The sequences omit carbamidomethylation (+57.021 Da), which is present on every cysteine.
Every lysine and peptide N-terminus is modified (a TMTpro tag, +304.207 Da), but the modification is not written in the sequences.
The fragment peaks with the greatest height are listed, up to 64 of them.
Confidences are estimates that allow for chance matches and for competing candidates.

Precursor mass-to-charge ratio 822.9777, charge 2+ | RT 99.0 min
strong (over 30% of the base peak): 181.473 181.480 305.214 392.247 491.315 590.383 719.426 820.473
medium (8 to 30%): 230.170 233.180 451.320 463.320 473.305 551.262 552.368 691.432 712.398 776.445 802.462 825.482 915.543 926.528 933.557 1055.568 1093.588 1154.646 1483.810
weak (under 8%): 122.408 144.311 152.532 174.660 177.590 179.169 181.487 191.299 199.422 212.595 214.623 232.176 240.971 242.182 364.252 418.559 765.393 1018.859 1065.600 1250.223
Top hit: SVVETLCTK
Estimated probability: 99%
Close rivals: none close
Calculated monoisotopic mass: 1643.9413 Da
Error: -0.3 ppm
Cleavages seen: 8 of 8
Explained peaks:
whole tag 305.214
a1 364.252
b1 392.247
y1 451.320
a2 463.320
b2-H2O 473.305
b2 491.315
y2 552.368
b3 590.383
a4 691.432
y3 712.398
b4 719.426
b5-H2O 802.462
b5 820.473
y4 825.482
b6-H2O 915.543
y5 926.528
b6 933.557
y6 1055.568
a7 1065.600
b7 1093.588
y7 1154.646

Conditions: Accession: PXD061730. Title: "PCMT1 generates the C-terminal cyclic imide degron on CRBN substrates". Species listed for the study: Homo sapiens and Mus musculus. Conditions of this sample: run type: fraction series; material: hippocampus; tmt channels: wild type and Crbn knockout mice (4 each); fraction: 14. Enzyme used for proteolysis: trypsin. Instrument: Orbitrap Eclipse, HCD.